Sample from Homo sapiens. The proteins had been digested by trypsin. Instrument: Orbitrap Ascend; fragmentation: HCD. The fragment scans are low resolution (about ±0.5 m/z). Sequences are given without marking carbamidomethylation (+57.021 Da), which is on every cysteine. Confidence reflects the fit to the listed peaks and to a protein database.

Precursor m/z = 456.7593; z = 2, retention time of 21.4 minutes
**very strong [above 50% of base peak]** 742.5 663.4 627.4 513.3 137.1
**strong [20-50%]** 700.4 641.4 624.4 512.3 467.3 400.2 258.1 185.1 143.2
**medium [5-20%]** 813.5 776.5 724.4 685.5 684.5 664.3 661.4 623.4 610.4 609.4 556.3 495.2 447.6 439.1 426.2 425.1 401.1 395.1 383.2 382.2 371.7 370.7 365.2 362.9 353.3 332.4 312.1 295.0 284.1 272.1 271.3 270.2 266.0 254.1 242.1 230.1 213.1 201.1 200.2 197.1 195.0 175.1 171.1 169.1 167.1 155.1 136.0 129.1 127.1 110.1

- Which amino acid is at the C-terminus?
  It is arginine (R).

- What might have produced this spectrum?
  GLTQIQSR[+10.0083] (confidence 0.99)

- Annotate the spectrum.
  m/z 143.2: a2
m/z 167.1: y1-H2O
m/z 171.1: b2
m/z 185.1: y1
m/z 254.1: b3-H2O or y2-H2O
m/z 272.1: y2 or b3
m/z 371.7: y6²⁺
m/z 382.2: b4-H2O or y3-H2O
m/z 383.2: b4-NH3 or y3-NH3
m/z 400.2: y3 or b4
m/z 447.6: prec-H2O²⁺
m/z 495.2: b5-H2O or y4-H2O
m/z 513.3: y4
m/z 624.4: b6-NH3 or y5-NH3
m/z 641.4: y5
m/z 742.5: y6

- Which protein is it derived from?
  Gem-associated protein 4 (GEMIN4, P57678), residues 222 to 229.

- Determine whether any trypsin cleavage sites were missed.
  It has none.

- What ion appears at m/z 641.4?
  The signal at m/z 641.4 is annotated y5: the last 5 residues (QIQSR), charge 1+.

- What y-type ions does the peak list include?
  y1, y4, y5 and y6.